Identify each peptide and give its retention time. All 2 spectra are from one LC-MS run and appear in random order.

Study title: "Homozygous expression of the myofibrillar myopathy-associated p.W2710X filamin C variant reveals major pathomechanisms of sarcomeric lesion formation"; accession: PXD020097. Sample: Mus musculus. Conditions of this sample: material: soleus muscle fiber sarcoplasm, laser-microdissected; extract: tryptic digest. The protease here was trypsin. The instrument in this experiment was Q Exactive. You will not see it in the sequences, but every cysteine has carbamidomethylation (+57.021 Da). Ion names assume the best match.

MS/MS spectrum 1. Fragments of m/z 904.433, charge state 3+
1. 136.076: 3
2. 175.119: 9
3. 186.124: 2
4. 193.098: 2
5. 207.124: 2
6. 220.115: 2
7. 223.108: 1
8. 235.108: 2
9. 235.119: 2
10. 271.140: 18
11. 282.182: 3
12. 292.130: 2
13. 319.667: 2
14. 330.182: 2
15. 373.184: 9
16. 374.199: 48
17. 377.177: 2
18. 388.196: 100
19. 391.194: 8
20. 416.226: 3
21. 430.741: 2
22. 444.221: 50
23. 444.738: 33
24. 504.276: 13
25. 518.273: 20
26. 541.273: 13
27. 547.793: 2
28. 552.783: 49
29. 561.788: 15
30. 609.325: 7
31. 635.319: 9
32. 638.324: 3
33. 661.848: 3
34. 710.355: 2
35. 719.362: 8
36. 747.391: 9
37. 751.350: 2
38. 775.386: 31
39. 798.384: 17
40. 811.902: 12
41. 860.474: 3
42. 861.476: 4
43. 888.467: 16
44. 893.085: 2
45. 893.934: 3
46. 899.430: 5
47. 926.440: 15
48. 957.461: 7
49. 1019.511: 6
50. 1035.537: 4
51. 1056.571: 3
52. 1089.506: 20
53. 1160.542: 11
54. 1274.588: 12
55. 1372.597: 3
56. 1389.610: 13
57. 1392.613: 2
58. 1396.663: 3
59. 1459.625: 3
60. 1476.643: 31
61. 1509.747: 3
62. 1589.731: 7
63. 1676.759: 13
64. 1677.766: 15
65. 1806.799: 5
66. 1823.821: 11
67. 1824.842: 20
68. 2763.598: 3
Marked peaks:
136.076 Imm-Y
175.119 y1
207.124 internal PH-CO
235.108 internal FS
235.119 internal PH
271.140 b5^2
292.130 internal YQ
319.667 b6^2
373.184 b3
388.196 b7^2
391.194 y3
416.226 a4
444.221 b4
444.738 b8^2
504.276 y4
518.273 b9^2
541.273 b5
552.783 b10-H2O^2
561.788 b10^2
609.325 b11-H2O^2
635.319 y5
638.324 b6
661.848 b12^2
710.355 b13-H2O^2
719.362 b13^2
747.391 a7
775.386 b7
798.384 y6
811.902 b15^2
860.474 a8
888.467 b8
926.440 y7
957.461 b17^2
1035.537 b9
1089.506 y8
1160.542 y9
1274.588 y10
1372.597 y11-NH3
1389.610 y11
1459.625 y12-NH3
1476.643 y12
1589.731 y13
1676.759 y14
1677.766 y14 iso1
1806.799 y15-NH3
1823.821 y15
Sequence: RSEAPPHIFSISDNAYQYMLTDR (confidence 0.99)
Recorded at 71.9 min

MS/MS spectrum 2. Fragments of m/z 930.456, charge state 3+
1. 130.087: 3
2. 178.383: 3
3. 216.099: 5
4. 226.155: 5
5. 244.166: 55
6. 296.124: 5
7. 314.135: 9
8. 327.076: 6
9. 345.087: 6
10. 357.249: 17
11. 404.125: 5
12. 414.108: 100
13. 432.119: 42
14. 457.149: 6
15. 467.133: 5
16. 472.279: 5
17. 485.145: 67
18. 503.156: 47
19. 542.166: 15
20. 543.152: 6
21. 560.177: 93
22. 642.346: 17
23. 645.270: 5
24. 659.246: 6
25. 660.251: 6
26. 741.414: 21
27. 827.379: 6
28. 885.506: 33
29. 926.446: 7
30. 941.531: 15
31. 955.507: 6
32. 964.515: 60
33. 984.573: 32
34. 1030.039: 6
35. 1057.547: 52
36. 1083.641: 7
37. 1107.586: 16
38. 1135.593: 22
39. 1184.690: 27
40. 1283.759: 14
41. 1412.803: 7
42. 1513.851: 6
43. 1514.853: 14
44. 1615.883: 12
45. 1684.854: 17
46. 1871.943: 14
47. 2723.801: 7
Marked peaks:
130.087 y1-NH3
216.099 internal SAG
226.155 y2-H2O
244.166 y2
296.124 internal EPS-H2O
314.135 internal EPS
345.087 b3-NH3
357.249 y3
432.119 b4-NH3
472.279 y4
503.156 b5-NH3
560.177 b6-NH3
645.270 internal PSETTE
659.246 b7-NH3
885.506 y8
955.507 y18-H2O^2
964.515 y18^2
984.573 y9
1057.547 y20^2
1083.641 y10
1135.593 y22^2
1184.690 y11
1283.759 y12
1412.803 y13
1513.851 y14
Sequence: CSNSAGVGEPSETTEVTVVGDKLDIPK (confidence 0.99)
Recorded at 77.5 min